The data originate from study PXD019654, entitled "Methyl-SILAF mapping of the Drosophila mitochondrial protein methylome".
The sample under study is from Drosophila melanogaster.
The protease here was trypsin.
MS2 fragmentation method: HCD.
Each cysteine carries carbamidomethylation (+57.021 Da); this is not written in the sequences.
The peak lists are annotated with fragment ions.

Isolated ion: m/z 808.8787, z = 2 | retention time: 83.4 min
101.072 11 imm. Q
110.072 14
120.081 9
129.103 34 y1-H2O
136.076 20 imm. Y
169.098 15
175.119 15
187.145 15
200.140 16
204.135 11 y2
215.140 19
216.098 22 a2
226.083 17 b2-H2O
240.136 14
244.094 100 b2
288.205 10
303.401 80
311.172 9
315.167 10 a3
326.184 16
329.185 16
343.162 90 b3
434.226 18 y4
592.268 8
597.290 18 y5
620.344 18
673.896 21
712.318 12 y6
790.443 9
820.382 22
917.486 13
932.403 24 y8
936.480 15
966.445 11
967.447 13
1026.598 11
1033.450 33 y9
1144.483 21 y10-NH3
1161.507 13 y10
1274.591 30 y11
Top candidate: NEVLQTGYDYTEGK
Match probability: 99%
Other contenders: none
Mods: none | Molecular formula: C70H105N17O27 | Calculated mass: 1615.7366 Da | Precursor mass error: +3.9 ppm | Share of listed intensity explained: 55% | Protein match: ATP synthase subunit gamma, mitochondrial (ATPsyngamma, O01666) | Protein positions: 170-183 | Taxon: Drosophila melanogaster